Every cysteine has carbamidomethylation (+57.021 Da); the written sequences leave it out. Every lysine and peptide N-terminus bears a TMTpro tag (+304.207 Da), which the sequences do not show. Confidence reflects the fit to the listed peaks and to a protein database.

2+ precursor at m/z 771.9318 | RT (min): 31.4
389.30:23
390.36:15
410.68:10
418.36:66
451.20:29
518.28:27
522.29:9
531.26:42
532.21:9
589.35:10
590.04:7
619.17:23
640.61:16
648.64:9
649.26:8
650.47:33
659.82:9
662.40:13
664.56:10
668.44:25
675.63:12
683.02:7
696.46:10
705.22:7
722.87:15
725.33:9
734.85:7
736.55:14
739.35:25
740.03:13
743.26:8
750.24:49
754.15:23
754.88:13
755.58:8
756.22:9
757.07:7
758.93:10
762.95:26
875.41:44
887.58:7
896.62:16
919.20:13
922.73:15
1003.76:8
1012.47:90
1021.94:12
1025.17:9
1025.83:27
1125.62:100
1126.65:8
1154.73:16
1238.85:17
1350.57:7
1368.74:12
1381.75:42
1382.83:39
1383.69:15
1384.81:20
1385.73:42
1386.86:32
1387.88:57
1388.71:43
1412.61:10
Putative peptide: LIHGGNEETLR, probability 99%
Molecular formula: C60[13C]7H112N18[15N]2O21; Matched intensity: 42%; Bond coverage: 8 of 10; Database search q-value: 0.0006; Neutral mass: 1541.849 Da; Order taken from the database: G5-N6, T9-L10
Fragment matches: 389.30 y3; 418.36 b1; 518.28 y4; 531.26 b2; 532.21 b2 iso1; 640.61 a3; 650.47 b3-18; 668.44 b3; 725.33 b4; 743.26 y6-18; 762.95 prec-18^2+; 875.41 y8; 896.62 b6; 1012.47 y9; 1125.62 y10; 1126.65 y10 iso1; 1154.73 b8; 1368.74 b10

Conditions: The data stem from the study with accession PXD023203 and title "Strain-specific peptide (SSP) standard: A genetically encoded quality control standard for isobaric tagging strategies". The sample under study is from Mus musculus. The protease here was trypsin. Instrument: Orbitrap Eclipse; fragmentation: CID. Expect fragment mass errors of up to 0.5 m/z.